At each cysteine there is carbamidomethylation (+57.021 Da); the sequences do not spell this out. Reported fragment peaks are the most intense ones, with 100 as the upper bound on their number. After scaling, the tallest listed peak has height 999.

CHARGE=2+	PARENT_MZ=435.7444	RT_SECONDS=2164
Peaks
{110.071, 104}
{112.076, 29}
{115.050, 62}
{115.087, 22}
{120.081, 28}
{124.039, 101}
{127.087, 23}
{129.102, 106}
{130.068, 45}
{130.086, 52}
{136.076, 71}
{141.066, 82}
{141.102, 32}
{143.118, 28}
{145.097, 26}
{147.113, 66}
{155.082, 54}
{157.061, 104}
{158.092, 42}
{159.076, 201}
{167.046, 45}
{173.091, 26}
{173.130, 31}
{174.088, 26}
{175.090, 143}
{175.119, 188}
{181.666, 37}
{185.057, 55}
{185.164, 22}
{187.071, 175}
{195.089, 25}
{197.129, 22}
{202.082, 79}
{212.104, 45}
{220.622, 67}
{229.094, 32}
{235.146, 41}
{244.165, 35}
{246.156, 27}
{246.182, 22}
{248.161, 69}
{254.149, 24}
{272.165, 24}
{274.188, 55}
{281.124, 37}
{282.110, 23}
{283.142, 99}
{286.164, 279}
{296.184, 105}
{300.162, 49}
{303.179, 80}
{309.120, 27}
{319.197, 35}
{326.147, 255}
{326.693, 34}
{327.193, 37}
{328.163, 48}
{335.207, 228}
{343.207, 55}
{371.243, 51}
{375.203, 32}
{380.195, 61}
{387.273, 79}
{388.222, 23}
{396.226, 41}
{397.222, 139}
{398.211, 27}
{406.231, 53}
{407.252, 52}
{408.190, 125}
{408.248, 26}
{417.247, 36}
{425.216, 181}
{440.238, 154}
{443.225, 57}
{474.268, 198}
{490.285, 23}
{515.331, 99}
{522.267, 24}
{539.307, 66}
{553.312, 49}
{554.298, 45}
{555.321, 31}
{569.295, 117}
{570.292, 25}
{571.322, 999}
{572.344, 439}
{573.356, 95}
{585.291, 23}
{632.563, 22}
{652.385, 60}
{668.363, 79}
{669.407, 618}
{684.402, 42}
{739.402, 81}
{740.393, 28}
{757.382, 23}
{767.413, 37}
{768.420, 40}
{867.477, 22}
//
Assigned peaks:
ion	m/z
y1	175.12
y2	274.19
y3	387.27
y4	515.33
y6	669.41
y6(2+)	335.21
b2	202.08
y1-NH3	158.09
y5-NH3	555.32
y6-NH3	652.39
y6-NH3(2+)	326.69
b2-NH3	185.06
b3-H2O	281.12
b3-NH3	282.11
a2	174.09
PGQ internal	283.14
PGQL internal	396.23
Putative peptide: SNPGQLVR (confidence 99%)
Mods: none | Molecular formula: C36H63N13O12 | Mass error: +2.7 ppm | Intensity explained: 21% | Organism: Mycobacterium tuberculosis | Precursor neutral mass: 869.474 Da | Order not fixed by the main ion series: S1-N2, P3-G4
Likely also present: DAIPGGNVK [z=2] - y1 147.11, b2 187.07, y2 246.18, y4 417.25, y5 474.27, y6 571.32, y7 684.40

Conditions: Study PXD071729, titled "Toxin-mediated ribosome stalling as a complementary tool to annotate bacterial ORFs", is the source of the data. Material from Mycobacterium tuberculosis H37Rv was analysed. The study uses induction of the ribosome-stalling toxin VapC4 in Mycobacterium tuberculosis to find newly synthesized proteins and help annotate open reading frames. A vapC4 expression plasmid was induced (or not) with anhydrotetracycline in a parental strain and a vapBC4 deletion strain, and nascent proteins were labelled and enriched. The digesting enzyme was trypsin. Instrument of acquisition: Orbitrap Eclipse.